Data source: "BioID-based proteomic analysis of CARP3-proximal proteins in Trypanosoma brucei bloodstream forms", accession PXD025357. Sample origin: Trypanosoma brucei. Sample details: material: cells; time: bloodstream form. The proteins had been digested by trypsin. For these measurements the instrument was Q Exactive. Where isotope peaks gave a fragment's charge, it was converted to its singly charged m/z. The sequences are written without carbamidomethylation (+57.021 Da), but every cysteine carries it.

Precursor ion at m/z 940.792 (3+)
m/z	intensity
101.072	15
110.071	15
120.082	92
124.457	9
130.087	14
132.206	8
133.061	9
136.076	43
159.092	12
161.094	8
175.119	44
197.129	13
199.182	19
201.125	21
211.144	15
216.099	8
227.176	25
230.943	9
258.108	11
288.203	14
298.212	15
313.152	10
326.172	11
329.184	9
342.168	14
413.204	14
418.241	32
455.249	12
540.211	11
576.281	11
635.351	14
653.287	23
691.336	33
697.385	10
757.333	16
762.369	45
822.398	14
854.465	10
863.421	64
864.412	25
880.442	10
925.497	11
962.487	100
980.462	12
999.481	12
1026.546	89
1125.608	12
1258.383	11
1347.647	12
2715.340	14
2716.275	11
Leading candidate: GHTDEILDVAFSTSGSQIVTASADATAR
Posterior probability: 90%
Mods: none; Intensity explained: 53%; Cleavages seen: 9 of 27; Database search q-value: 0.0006; Order not shown by the fragments: G1-E5, L7-V9, A10-I18, S22-D24, A25-A27
Assignments: 101.072 imm Q; 110.071 imm H; 120.082 imm F; 175.119 y1; 199.182 IL-CO internal; 201.125 VT internal; 216.099 SQ internal; 227.176 IL internal; 258.108 ADA internal; 329.184 SQI internal; 418.241 y4; 540.211 b5; 653.287 b6; 691.336 y7; 762.369 y8; 863.421 y9; 962.487 y10; 980.462 b9